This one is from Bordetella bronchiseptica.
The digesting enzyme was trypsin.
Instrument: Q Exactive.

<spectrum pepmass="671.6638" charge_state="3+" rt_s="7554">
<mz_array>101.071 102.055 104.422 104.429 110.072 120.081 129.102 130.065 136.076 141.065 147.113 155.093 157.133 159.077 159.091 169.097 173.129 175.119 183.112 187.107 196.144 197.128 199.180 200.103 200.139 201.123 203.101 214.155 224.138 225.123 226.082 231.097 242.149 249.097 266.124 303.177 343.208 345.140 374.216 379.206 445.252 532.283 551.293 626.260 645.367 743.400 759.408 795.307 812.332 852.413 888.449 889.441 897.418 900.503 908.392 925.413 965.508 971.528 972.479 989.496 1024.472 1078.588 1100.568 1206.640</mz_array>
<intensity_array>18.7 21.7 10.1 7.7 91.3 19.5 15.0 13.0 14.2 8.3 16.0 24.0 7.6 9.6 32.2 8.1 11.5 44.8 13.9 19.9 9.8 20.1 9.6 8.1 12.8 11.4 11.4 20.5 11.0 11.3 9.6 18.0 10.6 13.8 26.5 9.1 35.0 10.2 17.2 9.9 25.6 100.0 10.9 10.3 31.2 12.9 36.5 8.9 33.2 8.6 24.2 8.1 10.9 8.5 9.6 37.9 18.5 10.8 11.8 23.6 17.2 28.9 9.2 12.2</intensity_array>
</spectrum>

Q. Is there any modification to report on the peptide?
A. No modification to report.

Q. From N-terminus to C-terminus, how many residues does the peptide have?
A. 19 residues long.

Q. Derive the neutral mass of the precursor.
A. 2011.970 Da, obtained as 3 × (m/z − 1.00728).

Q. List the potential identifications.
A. WGSGHTDAIVTENLSAAQR, 0.99

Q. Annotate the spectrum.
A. 532.283: y5, 110.072: immonium H, 175.119: y1, 925.413: b9, 759.408: y7, 812.332: b8, 159.091: immonium W, 645.367: y6, 445.252: y4, 888.449: y8, 989.496: y9, 102.055: immonium E, 101.071: immonium Q, 231.097: internal-TE, 374.216: y3, 1024.472: b10, 183.112: internal-VT-H2O, 972.479: y9-NH3, 173.129: internal-VT-CO, 203.101: internal-TE-CO, 201.123: internal-VT, 897.418: a9, 626.260: b6, 345.140: internal-TEN, 159.077: internal-SA, 303.177: y2, 141.065: internal-SA-H2O, 200.103: internal-AQ
Probably mixed in: HQLLSVDQFTR, charge 2, m/z 672.36; its peaks: 266.124: b2, 379.206: b3, 551.293: y4, 965.508: y8, 1078.588: y9, 1206.640: y10